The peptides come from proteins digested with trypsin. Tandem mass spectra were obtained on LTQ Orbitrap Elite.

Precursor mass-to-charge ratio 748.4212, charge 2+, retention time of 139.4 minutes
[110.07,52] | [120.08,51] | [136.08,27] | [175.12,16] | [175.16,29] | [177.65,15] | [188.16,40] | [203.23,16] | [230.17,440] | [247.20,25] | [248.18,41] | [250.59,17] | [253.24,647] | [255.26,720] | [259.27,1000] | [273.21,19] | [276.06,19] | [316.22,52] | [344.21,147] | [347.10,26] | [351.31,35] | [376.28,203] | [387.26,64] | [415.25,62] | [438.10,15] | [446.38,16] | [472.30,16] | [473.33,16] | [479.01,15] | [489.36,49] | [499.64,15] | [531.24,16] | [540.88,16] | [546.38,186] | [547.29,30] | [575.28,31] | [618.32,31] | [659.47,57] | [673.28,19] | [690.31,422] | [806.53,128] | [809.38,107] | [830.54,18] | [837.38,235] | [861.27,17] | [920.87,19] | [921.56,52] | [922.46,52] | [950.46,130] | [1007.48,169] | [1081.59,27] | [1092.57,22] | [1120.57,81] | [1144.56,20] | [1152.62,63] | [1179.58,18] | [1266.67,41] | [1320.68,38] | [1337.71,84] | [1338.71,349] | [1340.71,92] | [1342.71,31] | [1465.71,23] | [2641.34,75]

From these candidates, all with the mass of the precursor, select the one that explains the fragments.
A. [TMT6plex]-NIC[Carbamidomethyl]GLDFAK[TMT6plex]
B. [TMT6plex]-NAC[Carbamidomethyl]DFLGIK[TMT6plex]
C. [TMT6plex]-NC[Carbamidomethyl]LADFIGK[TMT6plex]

[TMT6plex]-NAC[Carbamidomethyl]DFLGIK[TMT6plex], choice B. A count of matched b and y ions gives 4 for A, 16 for B and 6 for C.

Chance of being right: 99%
Peak labels:
- 120.08: F immonium
- 230.17: whole tag
- 316.22: a1
- 344.21: b1
- 347.10: AC[Carbamidomethyl]D internal
- 376.28: y1
- 387.26: a2
- 415.25: b2
- 489.36: y2
- 546.38: y3
- 547.29: a3
- 575.28: b3
- 659.47: y4
- 673.28: b4-NH3
- 690.31: b4
- 806.53: y5
- 809.38: a5
- 837.38: b5
- 921.56: y6
- 922.46: a6
- 950.46: b6
- 1007.48: b7
- 1081.59: y7
- 1092.57: a8
- 1120.57: b8
- 1152.62: y8